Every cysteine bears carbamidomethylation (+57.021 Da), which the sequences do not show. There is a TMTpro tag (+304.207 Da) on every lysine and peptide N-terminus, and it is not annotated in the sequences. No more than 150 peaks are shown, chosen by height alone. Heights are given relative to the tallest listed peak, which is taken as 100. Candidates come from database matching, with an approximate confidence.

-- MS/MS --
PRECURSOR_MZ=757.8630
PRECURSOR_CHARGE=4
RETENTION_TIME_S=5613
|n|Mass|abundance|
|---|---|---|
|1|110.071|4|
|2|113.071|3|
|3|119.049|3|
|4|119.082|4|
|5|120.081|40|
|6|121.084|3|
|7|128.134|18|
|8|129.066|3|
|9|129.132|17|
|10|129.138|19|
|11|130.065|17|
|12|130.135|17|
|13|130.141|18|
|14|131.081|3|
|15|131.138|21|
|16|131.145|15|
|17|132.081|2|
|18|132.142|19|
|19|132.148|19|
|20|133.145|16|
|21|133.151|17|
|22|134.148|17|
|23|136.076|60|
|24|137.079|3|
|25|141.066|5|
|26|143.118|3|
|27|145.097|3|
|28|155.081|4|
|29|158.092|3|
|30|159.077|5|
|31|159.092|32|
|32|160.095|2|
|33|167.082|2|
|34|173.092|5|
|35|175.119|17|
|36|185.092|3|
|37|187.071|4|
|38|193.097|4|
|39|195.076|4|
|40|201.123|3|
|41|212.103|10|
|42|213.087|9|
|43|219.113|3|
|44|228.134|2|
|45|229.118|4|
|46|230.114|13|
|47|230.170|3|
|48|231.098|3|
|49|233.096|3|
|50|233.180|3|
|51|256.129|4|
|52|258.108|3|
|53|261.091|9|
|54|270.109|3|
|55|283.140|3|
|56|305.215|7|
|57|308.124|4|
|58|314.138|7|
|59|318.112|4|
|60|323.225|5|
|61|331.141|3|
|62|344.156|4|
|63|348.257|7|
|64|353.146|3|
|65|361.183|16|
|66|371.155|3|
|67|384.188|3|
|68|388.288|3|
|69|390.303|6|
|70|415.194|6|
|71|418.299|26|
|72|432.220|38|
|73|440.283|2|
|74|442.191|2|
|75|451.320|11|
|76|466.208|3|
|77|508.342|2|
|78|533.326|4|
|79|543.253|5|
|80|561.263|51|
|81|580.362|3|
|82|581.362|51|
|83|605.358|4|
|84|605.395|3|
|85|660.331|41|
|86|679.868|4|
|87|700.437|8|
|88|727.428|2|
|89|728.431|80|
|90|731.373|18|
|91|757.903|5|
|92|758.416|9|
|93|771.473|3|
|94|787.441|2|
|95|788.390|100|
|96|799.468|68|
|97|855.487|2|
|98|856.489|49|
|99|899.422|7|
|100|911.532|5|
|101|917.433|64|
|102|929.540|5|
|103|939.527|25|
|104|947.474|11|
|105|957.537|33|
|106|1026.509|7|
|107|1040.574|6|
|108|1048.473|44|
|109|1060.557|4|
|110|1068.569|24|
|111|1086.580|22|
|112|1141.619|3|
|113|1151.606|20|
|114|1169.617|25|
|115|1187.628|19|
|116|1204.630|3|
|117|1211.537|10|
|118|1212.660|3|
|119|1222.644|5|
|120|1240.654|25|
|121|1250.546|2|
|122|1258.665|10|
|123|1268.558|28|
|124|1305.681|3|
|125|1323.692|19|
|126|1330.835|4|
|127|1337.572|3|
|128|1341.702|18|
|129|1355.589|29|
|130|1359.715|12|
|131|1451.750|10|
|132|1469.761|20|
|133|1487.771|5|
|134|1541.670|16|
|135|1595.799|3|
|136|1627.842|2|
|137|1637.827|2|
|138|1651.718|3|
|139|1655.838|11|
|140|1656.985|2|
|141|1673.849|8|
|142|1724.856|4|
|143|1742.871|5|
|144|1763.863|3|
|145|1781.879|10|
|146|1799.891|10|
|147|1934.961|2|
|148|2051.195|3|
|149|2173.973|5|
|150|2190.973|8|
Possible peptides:
- IYFAGTETATQWSGYMEGAVEAGER (firm, 99%)
Mods: only the fixed ones
Chemical formula: C128[13C]7H199N31[15N]2O44S
Matched intensity: 84%
Observed mass: 3027.423 Da
Residues whose order the peaks leave open: G23-E24
Matched peaks:
* 788.390 = y8
* 728.431 = b3
* 799.468 = b4
* 917.433 = y9
* 136.076 = imm. Y
* 581.362 = b2
* 561.263 = y5
* 856.489 = b5
* 1048.473 = y10
* 660.331 = y6
* 120.081 = imm. F
* 432.220 = y4
* 957.537 = b6
* 159.092 = imm. W
* 1355.589 = y13
* 1268.558 = y12
* 418.299 = b1
* 1240.654 = b9-18
* 939.527 = b6-18
* 1169.617 = b8-18
* 1068.569 = b7-18
* 1086.580 = b7
* 131.138 = tag reporter
* 1469.761 = b11-18
* 132.148 = tag reporter
* 132.142 = tag reporter
* 1187.628 = b8
* 129.138 = tag reporter
* 1341.702 = b10-18
* 731.373 = y7
* 130.141 = tag reporter
* 128.134 = tag reporter
* 175.119 = y1
* 134.148 = tag reporter
* 133.151 = tag reporter
* 130.135 = tag reporter
* 129.132 = tag reporter
* 133.145 = tag reporter
* 361.183 = y3
* 1541.670 = y14
* 131.145 = tag reporter
* 230.114 = int. TQ
* 1359.715 = b10
* 1655.838 = b12-18
* 1211.537 = y11
* 1258.665 = b9
* 1799.891 = b14-18
* 212.103 = int. TQ-18
* 261.091 = int. ME
* 213.087 = int. TE-18
* 1673.849 = b12
* 700.437 = a3
* 305.215 = tag ion
* 899.422 = y9-18
* 390.303 = a1
* 415.194 = y4-17
* 1487.771 = b11
* 929.540 = a6
* 173.092 = int. TA
* 141.066 = int. GT-18
* 543.253 = y5-18
* 159.077 = int. GT
* 1742.871 = b13-18
* 318.112 = int. MEG
* 308.124 = int. SGY
* 229.118 = int. VE
* 187.071 = int. EG
* 344.156 = y3-17
* 155.081 = int. TA-18
* 131.081 = int. GT-28
* 231.098 = int. TE
* 129.066 = int. AG
* 331.141 = int. WSG
* 258.108 = int. EGA
* 137.079 = imm. Y+i
* 771.473 = a4
* 158.092 = y1-17
* 1651.718 = y15-18
* 201.123 = int. VE-28
* 121.084 = imm. F+i
* 233.096 = int. ME-28
* 219.113 = int. FA
* 145.097 = int. TA-28
* 1337.572 = y13-18
* 228.134 = int. GAV
* 160.095 = imm. W+i
* 1250.546 = y12-18

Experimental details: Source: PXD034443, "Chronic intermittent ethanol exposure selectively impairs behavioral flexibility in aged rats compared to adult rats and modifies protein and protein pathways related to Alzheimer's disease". The sample originates from Rattus norvegicus. Recorded for this sample: material: hippocampus; time: aged (70 weeks old at start); tmt mix: ethanol gavage and water gavage rats; fraction: 1. Digestion: trypsin. Measurements were performed with Q Exactive HF as the instrument.